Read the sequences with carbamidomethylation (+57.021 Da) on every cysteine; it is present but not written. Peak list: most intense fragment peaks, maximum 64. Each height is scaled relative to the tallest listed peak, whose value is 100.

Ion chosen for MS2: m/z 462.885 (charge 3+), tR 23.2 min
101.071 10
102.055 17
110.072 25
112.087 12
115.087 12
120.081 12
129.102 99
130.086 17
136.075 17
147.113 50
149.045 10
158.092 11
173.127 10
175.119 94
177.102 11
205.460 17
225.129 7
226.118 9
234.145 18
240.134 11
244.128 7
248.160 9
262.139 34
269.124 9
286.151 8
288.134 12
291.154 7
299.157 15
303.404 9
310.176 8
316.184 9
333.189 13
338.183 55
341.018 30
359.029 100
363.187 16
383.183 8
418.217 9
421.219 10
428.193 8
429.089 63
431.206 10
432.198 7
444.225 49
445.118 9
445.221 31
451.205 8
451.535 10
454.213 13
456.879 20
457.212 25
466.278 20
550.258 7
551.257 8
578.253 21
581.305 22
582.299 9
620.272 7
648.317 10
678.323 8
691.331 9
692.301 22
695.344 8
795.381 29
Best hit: ERYENNDKYR
Est. probability: 99%
Monoisotopic mass: 1385.6324 Da
Share of listed intensity explained: 33%
Cleavages seen: 7 of 9
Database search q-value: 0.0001
Taxon: Homo sapiens
Order not fixed by the main ion series: E1-R2, Y3-E4
Explained peaks:
ion	m/z
y1	175.119
y2	338.183
y3	466.278
y4	581.305
y4 2+	291.154
y5	695.344
y8 2+	551.257
b2	286.151
b4	578.253
b5	692.301
y1-NH3	158.092
y3-NH3 2+	225.129
y5-NH3	678.323
b2-NH3	269.124
b3-H2O	431.206
a1	102.055
a3	421.219
a4	550.258
prec-H2O 3+	456.879
prec-NH3 3+	457.212
imm R-NH3	112.087
imm Y	136.075

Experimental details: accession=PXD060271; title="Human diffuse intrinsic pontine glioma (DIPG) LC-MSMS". Derived from Homo sapiens. Conditions of this sample: material: cells; extract: anti-Flag immunoprecipitation. enzyme=trypsin. Which instrument and fragmentation? Q Exactive HF and HCD.